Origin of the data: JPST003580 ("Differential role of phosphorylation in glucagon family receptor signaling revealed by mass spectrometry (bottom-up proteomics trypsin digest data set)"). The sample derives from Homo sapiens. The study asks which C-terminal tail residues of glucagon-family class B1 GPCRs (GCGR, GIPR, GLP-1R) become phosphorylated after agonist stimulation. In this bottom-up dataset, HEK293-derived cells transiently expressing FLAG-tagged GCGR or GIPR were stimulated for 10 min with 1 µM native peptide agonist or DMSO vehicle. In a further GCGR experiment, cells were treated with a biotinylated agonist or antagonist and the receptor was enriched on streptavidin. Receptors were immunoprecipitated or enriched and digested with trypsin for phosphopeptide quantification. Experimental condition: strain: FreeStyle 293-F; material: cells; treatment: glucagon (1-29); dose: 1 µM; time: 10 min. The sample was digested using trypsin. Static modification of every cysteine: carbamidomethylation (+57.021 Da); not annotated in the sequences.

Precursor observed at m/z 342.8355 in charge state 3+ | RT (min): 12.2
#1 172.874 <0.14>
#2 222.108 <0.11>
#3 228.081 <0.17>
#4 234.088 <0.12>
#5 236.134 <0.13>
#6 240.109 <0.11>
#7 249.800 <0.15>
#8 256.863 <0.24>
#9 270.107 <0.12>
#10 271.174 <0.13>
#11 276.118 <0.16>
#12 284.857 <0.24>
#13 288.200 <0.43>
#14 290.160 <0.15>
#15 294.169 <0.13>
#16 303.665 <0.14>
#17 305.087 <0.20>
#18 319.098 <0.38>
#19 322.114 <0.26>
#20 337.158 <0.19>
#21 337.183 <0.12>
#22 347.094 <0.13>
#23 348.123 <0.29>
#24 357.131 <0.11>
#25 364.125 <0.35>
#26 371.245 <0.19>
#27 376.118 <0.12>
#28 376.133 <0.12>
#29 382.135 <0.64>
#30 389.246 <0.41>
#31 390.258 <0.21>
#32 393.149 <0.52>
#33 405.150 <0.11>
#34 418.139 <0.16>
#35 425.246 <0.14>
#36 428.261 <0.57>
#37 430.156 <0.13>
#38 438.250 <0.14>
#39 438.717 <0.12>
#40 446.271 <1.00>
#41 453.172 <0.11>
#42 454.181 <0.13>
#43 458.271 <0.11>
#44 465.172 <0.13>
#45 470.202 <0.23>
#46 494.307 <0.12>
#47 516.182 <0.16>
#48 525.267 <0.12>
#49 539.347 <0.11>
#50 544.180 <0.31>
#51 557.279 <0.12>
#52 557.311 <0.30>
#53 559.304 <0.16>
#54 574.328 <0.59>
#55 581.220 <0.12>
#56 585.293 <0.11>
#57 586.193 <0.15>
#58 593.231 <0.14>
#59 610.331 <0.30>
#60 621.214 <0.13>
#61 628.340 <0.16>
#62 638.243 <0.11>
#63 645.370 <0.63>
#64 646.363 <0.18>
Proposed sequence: DEHAQGTLR
Assignment confidence: very high
PTMs: none | Monoisotopic mass: 1025.4890 Da | Precursor error: -4.2 ppm | Intensity explained: 43% | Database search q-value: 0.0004 | Measured neutral mass: 1025.485 Da | Termini: one end was not made by the enzyme
Peaks accounted for: y2-NH3 (271.174), y2 (288.200), prec-NH3^3 (337.158), b3-H2O (364.125), y3-H2O (371.245), b3 (382.135), y3 (389.246), y4-H2O (428.261), y4 (446.271), b4 (453.172), y5-NH3 (557.311), y5 (574.328), b5 (581.220), b6-NH3 (621.214), y6-NH3 (628.340), b6 (638.243), y6 (645.370)